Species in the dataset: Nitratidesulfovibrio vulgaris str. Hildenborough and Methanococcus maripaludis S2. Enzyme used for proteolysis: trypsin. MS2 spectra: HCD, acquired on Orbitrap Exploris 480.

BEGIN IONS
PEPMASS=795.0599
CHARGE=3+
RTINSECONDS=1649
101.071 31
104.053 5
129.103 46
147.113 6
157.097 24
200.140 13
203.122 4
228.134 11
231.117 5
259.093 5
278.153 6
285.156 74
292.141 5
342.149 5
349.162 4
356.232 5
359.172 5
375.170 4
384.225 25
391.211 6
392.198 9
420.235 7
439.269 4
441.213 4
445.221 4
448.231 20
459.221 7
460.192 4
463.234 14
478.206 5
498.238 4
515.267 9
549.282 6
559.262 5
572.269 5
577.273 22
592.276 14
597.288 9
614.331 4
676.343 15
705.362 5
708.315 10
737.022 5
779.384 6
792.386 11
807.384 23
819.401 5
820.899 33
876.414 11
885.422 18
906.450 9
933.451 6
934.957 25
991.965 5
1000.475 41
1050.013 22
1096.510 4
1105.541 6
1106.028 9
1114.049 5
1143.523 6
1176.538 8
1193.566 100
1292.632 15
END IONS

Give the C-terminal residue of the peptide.
Lysine [K].

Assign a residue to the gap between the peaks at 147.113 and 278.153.
Between the peaks lies a gap of 131.040, matching methionine (M), for which the residue mass is 131.040.

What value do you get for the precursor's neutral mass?
2382.158 Da, found by subtracting 1.00728 from the m/z and multiplying the difference by 3.

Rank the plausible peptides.
- GVQVMVEGPGHVPYNNIEANMK - 99%

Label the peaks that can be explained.
101.07 -> immonium Q; 104.05 -> immonium M; 129.10 -> a2; 147.11 -> y1; 157.10 -> b2; 200.14 -> int(VQ-28); 203.12 -> int(VM-28); 228.13 -> int(VQ); 231.12 -> int(VM); 278.15 -> y2; 285.16 -> b3; 292.14 -> int(PGH); 349.16 -> int(GPGH); 356.23 -> a4; 375.17 -> y3-17; 384.23 -> b4; 391.21 -> int(PGHV); 392.20 -> y3; 445.22 -> y4-18; 463.23 -> y4; 498.24 -> b5-17; 515.27 -> b5; 592.28 -> y5; 597.29 -> y10^2; 614.33 -> b6; 705.36 -> y6; 792.39 -> y14^2; 819.40 -> y7; 820.90 -> y15^2; 876.41 -> y16-18^2; 885.42 -> y16^2; 933.45 -> y8; 934.96 -> y17^2; 991.97 -> y18-17^2; 1000.48 -> y18^2; 1050.01 -> y19^2; 1096.51 -> y9; 1114.05 -> y20^2; 1176.54 -> y10-17; 1193.57 -> y10; 1292.63 -> y11

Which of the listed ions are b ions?
b2, b3, b4, b5 and b6.